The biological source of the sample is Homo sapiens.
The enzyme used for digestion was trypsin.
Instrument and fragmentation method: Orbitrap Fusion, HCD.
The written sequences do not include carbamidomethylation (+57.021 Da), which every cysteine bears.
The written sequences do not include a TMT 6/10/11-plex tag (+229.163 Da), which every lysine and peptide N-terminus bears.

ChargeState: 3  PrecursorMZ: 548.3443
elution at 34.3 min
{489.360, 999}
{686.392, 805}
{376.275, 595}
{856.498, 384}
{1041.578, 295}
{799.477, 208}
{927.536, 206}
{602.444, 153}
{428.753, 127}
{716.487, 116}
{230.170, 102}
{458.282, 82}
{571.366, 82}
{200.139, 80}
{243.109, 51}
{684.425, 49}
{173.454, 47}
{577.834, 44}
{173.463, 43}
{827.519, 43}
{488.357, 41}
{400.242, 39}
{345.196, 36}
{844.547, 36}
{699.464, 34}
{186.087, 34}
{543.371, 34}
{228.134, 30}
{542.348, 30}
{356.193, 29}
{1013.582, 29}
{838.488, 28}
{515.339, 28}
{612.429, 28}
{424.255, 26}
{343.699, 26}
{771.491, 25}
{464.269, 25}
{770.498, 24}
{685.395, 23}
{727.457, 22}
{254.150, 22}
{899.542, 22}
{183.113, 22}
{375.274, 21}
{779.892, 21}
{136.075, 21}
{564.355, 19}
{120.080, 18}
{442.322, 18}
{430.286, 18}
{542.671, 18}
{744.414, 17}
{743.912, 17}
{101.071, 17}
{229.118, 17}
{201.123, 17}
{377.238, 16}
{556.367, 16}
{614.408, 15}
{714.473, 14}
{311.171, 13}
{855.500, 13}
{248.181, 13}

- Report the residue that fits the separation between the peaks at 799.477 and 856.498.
  gap=57.021; residue=glycine (G); residue mass=57.021

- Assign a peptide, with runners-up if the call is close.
  DILDIGANILK - 99%

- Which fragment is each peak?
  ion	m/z
y2	489.360
b4	686.392
y1	376.275
b6	856.498
b8	1041.578
b5	799.477
b7	927.536
y3	602.444
y4	716.487
cleaved tag	230.170
b2	458.282
b3	571.366
int NI-28	200.139
int GAN	243.109
y6-17	827.519
b1	345.196
y6	844.547
y4-17	699.464
int AN	186.087
a3	543.371
int NI	228.134
int IGAN	356.193
a8	1013.582
b6-18	838.488
y5-17	770.498
a7	899.542
a2	430.286
precursor-17^3	542.671
int LD	229.118
int LD-28	201.123

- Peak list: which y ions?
  y1, y2, y3, y4 and y6.

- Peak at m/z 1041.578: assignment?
  The ion observed at m/z 1041.578 is b8. It represents the first 8 residues (DILDIGAN), charge 1+.

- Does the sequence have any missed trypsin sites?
  There are none.

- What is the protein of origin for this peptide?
  Uncharacterized protein C6orf163 (C6orf163, Q5TEZ5), residues 47 to 57.